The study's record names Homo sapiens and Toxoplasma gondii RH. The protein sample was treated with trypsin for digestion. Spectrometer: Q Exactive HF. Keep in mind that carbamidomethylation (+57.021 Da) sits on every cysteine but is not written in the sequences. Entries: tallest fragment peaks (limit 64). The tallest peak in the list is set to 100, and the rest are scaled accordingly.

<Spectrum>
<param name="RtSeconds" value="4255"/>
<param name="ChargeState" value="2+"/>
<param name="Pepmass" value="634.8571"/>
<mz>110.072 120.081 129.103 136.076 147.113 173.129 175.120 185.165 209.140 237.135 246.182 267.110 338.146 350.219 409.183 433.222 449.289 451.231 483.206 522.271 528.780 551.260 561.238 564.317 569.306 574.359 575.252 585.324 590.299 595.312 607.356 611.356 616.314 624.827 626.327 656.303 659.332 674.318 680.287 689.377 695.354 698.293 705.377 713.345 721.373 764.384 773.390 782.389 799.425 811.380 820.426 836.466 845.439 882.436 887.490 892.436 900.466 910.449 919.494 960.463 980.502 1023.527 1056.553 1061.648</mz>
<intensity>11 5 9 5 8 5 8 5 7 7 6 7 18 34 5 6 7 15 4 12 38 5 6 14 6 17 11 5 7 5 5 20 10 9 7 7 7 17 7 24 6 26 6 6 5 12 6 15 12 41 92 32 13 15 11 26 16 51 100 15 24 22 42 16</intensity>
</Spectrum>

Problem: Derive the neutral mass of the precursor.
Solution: Computed: 1267.700 Da. Method: (m/z − 1.00728) × 2.

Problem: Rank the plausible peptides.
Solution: VLHVMDSQLVK
Reliability: 0.99

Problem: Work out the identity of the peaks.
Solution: 919.494 [y8], 820.426 [y7], 910.449 [b8], 1056.553 [y9], 528.780 [y9++], 350.219 [b3], 892.436 [b8-H2O], 1023.527 [b9], 574.359 [y5], 782.389 [b7], 764.384 [b7-H2O], 110.072 [imm. H], 129.103 [y1-H2O], 147.113 [y1], 449.289 [b4], 209.140 [internal HV-CO], 237.135 [internal HV], 246.182 [y2], 695.354 [b6], 185.165 [a2], 585.324 [y10++], 483.206 [internal HVMD]

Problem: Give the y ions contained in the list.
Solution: y1, y2, y5, y7, y8, y9 and y10.